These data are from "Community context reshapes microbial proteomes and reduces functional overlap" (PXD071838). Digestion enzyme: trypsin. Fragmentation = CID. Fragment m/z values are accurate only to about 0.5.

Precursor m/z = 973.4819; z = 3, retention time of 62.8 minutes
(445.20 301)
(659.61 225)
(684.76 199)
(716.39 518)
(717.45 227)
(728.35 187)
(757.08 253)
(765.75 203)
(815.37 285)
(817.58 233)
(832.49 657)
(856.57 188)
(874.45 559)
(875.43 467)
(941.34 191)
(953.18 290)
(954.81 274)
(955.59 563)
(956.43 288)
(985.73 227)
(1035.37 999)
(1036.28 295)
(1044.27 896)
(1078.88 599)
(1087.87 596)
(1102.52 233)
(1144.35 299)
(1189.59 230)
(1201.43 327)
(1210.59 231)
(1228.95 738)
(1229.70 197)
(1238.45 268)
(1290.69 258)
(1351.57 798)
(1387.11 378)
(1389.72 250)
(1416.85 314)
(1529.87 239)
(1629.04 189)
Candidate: AIDSLNMSPSTNNAIVTGEEGTGTINLAK - 90%
Modifications: none
Calculated mass: 2917.4339 Da
Error: -3.4 ppm
Species: Butyrivibrio fibrisolvens
Observed mass: 2917.424 Da
Stretches of unproven order: A1-L5, N6-M7, P9-I15, G18-E20, G23-I25, N26-L27
Peak labels:
445.20  y4
716.39  y7 +GTI
817.58  y8 +T
874.45  y9 +G
1189.59  y12 +GEE
1290.69  y13 +T
1389.72  y14 +V
1044.27  y21^2+
1087.87  y22^2+ +S
1210.59  y24^2+ +NM
832.49  b8
1529.87  b15
765.75  b15^2+
1351.57  b27^2+
1387.11  b28^2+ +A
728.35  b7-17
815.37  b8-17 or b16^2+
856.57  b17-18^2+ or y9-18
717.45  y7 isotope